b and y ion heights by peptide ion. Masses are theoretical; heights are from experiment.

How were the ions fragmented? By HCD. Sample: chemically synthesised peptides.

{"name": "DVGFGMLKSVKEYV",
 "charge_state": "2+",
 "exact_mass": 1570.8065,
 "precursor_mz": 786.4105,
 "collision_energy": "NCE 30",
 "mz": [118.086,215.103,272.124,281.150,410.192,419.193,476.214,483.287,538.287,548.807,577.318,581.818,646.339,650.852,679.363,720.339,724.388,727.871,728.897,852.483,935.466,965.567,1034.534,1096.607,1153.629,1162.629,1291.672,1300.697,1357.718],
 "abundance": [1700,6298,9999,8300,1100,1600,1999,200,4299,300,2600,500,9599,2700,9101,2300,2800,5898,2600,3401,1800,2600,3100,1000,4099,1999,1800,400,1300],
 "label": ["y1","b2","b3","y2","y3","b4","b5","y8^2","y4","y9^2","y10^2","b11^2","b12^2","y11^2","y12^2","b7","y6","b13^2","y13^2","y7","b9","y8","b10","y9","y10","b11","b12","y11","y12"]}

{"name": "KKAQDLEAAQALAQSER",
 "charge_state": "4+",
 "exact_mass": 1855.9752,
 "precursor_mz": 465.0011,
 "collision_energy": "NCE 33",
 "mz": [129.102,175.119,257.197,260.130,295.648,304.162,319.178,328.234,342.706,352.190,361.865,391.194,407.227,442.745,456.293,478.264,519.252,542.293,571.320,577.812,590.289,634.354,684.404,703.373,774.410,813.446,884.484,955.521],
 "abundance": [900,1999,100,300,200,600,100,200,200,100,200,3300,600,2900,200,3200,5000,3100,400,2300,9999,200,400,1999,1200,500,600,700],
 "label": ["b2^2","y1","b2","y4^2","y5^2","y2","b9^3","b3","b6^2","y6^2","b10^3","y3","b7^2","b8^2","b4","b9^2","y4","b10^2","b5","b11^2","y5","b12^2","b6","y6","y7","b7","b8","b9"]}

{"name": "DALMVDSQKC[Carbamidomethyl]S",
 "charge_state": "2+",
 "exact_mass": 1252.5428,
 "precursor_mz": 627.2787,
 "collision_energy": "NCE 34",
 "mz": [106.050,187.071,266.081,300.155,394.175,412.184,431.196,522.234,530.264,609.266,724.293,823.361,954.402],
 "abundance": [1600,5497,2199,9999,2900,500,1700,500,500,1899,3100,3000,1899],
 "label": ["y1","b2","y2","b3","y3","y7^2","b4","y4","b5","y5","y6","y7","y8"]}

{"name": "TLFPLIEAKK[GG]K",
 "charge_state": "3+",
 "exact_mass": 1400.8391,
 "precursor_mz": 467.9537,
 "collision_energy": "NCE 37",
 "mz": [147.113,215.139,359.216,389.251,415.758,472.300,517.346,520.827,588.383,594.361,717.425,830.509,943.594,1040.646],
 "abundance": [600,7597,600,7499,1300,1700,3401,6601,5200,1600,8500,9999,4899,1200],
 "label": ["y1","b2","y5^2","y2","y6^2","y7^2","y3","y8^2","y4","y9^2","y5","y6","y7","y8"]}

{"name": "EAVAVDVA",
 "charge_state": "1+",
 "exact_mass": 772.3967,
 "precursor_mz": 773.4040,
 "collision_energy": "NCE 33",
 "mz": [189.123,201.087,300.155,304.150,371.193,403.219,470.261,585.288,684.356],
 "abundance": [1400,5698,9999,200,8100,100,1400,2500,100],
 "label": ["y2","b2","b3","y3","b4","y4","b5","b6","b7"]}

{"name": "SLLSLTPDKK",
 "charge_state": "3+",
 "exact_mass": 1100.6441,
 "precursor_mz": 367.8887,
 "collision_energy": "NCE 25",
 "mz": [138.108,147.113,201.123,244.147,275.208,294.671,314.207,351.213,390.235,394.729,401.239,451.271,487.287,507.813,514.324,588.335,701.419,788.451,901.535],
 "abundance": [200,1000,8798,1899,4799,500,900,500,800,2400,800,5000,9999,200,200,4799,3401,5097,100],
 "label": ["y2^2","y1","b2","y4^2","y2","y5^2","b3","y6^2","y3","y7^2","b4","y8^2","y4","y9^2","b5","y5","y6","y7","y8"]}

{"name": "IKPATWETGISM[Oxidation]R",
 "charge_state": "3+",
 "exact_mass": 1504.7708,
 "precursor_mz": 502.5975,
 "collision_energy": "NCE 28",
 "mz": [175.119,205.097,242.186,261.639,290.150,322.154,340.673,349.205,409.186,413.727,511.324,522.270,548.758,579.292,632.803,680.340,696.851,697.403,809.382,826.446,927.493,984.515,995.461,1096.509,1167.546],
 "abundance": [900,100,4099,800,600,500,3100,600,9398,1000,500,3401,100,9999,4099,9999,1300,1600,2600,1700,400,1400,600,600,100],
 "label": ["y1","y3^2","b2","y4^2","y5^2","y2","y6^2","b6^2","y3","b7^2","b5","y4","y9^2","y5","y11^2","y6","y12^2","b6","y7","b7","b8","b9","y8","y9","y10"]}

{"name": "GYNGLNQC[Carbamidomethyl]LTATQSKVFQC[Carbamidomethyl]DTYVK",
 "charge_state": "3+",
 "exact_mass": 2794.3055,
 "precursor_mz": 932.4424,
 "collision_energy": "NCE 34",
 "mz": [147.113,221.092,246.181,335.135,392.156,409.245,510.292,785.350,837.911,888.435,913.408,944.977,1060.477,1146.043,1159.545,1287.640,1374.672,1502.731,1603.778,1775.863],
 "abundance": [8300,3701,4799,2800,6401,3899,7001,6000,3501,7597,6000,5497,9999,2700,7299,3601,3601,2300,3401,2800],
 "label": ["y1","b2","y2","b3","b4","y3","y4","y6","y14^2","y15^2","y7","y16^2","y8","y19^2","y9","y10","y11","y12","y13","y15"]}

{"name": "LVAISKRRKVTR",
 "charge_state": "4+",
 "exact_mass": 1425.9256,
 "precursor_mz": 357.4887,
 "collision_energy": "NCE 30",
 "mz": [175.119,213.160,330.219,344.225,381.919,405.598,438.621,503.330,515.833,572.375,607.894],
 "abundance": [600,300,100,100,400,9999,7099,200,300,200,200],
 "label": ["y1","b2","y5^2","y8^3","y9^3","y10^3","y11^3","y4","y8^2","y9^2","y10^2"]}

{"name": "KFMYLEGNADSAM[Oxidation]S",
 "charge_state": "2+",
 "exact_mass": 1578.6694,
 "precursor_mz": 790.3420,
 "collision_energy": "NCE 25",
 "mz": [253.085,276.171,324.122,407.211,411.154,526.181,527.755,570.274,585.268,597.218,628.784,664.303,683.359,711.261,737.821,768.283,812.401,869.423,897.325,983.466,1010.410,1054.503,1169.530,1173.473,1256.562,1327.599],
 "abundance": [9999,600,1899,1600,1200,800,400,2099,300,800,1899,1700,3401,300,1800,1500,3701,600,1100,1300,900,1800,2199,600,1600,4499],
 "label": ["y2","b2","y3","b3","y4","y5","b9^2","b4","b10^2","y6","b11^2","b12^2","b5","y7","b13^2","y8","b6","b7","y9","b8","y10","b9","b10","y11","b11","b12"]}